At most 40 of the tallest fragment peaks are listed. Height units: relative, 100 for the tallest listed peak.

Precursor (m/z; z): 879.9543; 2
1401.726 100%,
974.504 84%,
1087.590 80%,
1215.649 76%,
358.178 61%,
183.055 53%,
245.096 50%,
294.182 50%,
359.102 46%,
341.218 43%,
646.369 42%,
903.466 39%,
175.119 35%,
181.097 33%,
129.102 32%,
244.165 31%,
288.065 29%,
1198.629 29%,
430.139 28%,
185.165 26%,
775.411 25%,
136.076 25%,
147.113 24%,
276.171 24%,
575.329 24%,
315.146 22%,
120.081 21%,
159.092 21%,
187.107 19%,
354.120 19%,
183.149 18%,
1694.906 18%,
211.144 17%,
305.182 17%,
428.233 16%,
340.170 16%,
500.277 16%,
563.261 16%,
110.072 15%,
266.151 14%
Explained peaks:
175.119: y1
575.329: y5
646.369: y6
775.411: y7
903.466: y8
974.504: y9
1087.590: y10
1215.649: y11
1401.726: y12
245.096: b2
358.178: b3
1198.629: y11-NH3
181.097: b2-CH4SO
294.182: b3-CH4SO
340.170: b3-H2O
183.149: internal PL-CO
211.144: internal PL
315.146: internal WQ
120.081: immonium F
159.092: immonium W
Proposed peptide: M(+15.99)PLWQLAQEAGPFVR
Posterior probability: 99%
Intensity explained: 62% | Cleavages seen: 10 of 14 | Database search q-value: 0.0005

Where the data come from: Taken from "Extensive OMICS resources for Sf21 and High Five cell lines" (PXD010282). The study covers Spodoptera frugiperda and Trichoplusia ni. Sample details: strain: Sf21; material: cells; extract: tryptic peptides, high pH reversed-phase prefractionated; method: MaxQuant Andromeda peak list, HCD FTMS. Protease used: trypsin. These are deconvoluted peaks, so an ion of higher charge, the precursor included, can appear at its 1+ m/z.